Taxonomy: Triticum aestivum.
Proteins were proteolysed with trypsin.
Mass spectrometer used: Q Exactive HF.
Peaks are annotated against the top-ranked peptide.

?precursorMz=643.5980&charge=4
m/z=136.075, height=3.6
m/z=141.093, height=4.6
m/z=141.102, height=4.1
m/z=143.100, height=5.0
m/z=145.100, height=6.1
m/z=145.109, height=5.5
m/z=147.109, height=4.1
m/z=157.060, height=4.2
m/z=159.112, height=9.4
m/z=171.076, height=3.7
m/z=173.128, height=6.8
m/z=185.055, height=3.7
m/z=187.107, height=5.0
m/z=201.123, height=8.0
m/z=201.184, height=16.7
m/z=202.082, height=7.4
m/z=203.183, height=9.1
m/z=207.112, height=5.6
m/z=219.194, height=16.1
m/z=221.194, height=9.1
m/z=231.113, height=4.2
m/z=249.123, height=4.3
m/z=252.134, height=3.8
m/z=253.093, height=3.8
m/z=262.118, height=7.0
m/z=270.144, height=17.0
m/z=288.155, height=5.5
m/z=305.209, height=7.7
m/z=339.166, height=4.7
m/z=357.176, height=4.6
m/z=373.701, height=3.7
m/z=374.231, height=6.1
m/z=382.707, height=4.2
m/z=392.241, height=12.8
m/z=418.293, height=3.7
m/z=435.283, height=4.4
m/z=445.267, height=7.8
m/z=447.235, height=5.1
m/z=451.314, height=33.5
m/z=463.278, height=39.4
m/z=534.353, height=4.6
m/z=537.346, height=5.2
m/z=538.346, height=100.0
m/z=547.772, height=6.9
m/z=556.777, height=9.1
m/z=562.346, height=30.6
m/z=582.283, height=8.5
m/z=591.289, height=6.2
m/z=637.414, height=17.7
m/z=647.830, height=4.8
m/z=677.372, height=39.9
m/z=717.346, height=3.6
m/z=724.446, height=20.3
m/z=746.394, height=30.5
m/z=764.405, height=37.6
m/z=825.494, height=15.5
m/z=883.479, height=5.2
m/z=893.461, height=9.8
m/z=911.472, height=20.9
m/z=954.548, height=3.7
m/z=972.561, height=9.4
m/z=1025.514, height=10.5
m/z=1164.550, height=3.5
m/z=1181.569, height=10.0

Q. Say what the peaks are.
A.
ion	m/z
internal SV-CO	159.112
internal SL-CO	173.128
internal SV	187.107
internal SL	201.123
internal NS	202.082
internal FT-H2O	231.113
internal FT	249.123
internal FN	262.118
internal SSL-H2O	270.144
internal SSL	288.155
cleaved tag	305.209
b1	392.241
a2	435.283
b2-H2O	445.267
y1	451.314
b2	463.278
a3	534.353
y2	538.346
b3	562.346
y3	637.414
b4	677.372
y4	724.446
b5-H2O	746.394
b5	764.405
y5	825.494
a6	883.479
b6-H2O	893.461
b6	911.472
y6-H2O	954.548
y6	972.561
b7	1025.514
b9-H2O	1181.569

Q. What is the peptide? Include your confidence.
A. {"(itraq8)-SAVDSFNSSLSSLFTSVSK(itraq8)": "confident, 99%"}